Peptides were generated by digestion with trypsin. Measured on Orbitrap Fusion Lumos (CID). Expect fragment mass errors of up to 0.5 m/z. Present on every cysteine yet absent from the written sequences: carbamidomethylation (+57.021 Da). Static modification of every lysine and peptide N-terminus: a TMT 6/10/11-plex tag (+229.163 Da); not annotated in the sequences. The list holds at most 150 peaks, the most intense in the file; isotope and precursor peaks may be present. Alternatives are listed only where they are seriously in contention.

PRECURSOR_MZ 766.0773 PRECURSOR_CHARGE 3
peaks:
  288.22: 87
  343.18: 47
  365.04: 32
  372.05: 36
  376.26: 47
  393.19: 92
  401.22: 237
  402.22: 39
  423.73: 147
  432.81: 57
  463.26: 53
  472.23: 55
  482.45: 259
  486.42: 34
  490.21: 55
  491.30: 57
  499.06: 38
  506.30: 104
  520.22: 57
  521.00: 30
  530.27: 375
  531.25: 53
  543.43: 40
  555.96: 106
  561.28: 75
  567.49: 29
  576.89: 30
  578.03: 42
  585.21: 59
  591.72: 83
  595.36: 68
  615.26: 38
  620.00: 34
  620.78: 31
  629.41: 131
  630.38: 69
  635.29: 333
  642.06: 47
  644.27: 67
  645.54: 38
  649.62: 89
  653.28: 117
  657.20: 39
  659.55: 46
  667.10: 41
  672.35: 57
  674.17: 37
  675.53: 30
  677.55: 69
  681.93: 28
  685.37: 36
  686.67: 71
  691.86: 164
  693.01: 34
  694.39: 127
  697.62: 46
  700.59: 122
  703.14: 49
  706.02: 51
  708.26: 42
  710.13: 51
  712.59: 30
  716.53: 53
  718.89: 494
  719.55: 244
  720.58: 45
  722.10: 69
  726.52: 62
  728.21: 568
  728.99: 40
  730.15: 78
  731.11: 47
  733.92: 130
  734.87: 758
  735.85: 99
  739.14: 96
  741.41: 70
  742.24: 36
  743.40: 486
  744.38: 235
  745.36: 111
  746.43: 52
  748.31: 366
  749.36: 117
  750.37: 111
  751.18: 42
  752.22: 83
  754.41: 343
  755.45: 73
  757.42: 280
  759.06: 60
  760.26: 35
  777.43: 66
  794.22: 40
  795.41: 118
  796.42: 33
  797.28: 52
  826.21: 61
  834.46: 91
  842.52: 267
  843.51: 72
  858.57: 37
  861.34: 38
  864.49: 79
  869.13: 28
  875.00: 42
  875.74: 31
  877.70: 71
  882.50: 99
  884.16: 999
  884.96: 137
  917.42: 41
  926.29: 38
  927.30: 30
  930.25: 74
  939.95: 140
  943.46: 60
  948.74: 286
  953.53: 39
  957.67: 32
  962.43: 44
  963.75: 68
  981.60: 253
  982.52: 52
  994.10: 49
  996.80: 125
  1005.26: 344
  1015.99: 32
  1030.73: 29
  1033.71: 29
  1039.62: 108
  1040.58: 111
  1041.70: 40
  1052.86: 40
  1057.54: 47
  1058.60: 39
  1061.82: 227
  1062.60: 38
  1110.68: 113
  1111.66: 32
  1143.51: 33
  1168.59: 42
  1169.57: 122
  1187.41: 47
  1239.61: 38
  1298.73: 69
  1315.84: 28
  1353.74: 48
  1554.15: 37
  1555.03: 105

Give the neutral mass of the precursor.
In daltons, 2295.210, from (m/z − 1.00728) × 3.

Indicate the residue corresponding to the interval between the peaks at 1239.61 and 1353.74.
A difference of 114.13 is observed; it matches asparagine (N), residue mass 114.04.

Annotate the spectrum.
288.22: y2 +LR, 401.22: y3 +L, 530.27: y4 +E, 629.41: y5 +V, 743.40: y6 +N, 842.52: y7 +V, 943.46: y8 +T, 1057.54: y9 +N, 595.36: b3 +TTY, 694.39: b4 +V, 795.41: b5 +T, 882.50: b6 +S, 981.60: b7 +V, 1110.68: b8 +E, 555.96: b8 2+, 1239.61: b9 +E, 1353.74: b10 +N, 728.21: b11 2+ +T, 834.46: b13 2+ +VN, 884.16: b14 2+ +V, 948.74: b15 2+ +E, 1005.26: b16 2+ +L, 1061.82: b17 2+ +L, 1039.62: y9-H2O, 1040.58: y9-NH3, 1169.57: y10-NH3, 864.49: b6-H2O, 718.89: b11-H2O 2+, 402.22: y3 13C, 531.25: y4 13C, 630.38: y5 13C, 744.38: y6 13C, 796.42: b5 13C, 843.51: y7 13C, 982.52: b7 13C, 1041.70: y9-NH3 13C, 1058.60: y9 13C, 1111.66: b8 13C

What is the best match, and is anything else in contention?
- TTYVTSVEENTVNVELLR [near certain]

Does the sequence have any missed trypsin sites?
Zero.

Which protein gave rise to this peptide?
Desmocollin 2 (Dsc2, D3ZJR7), residues 358 to 375.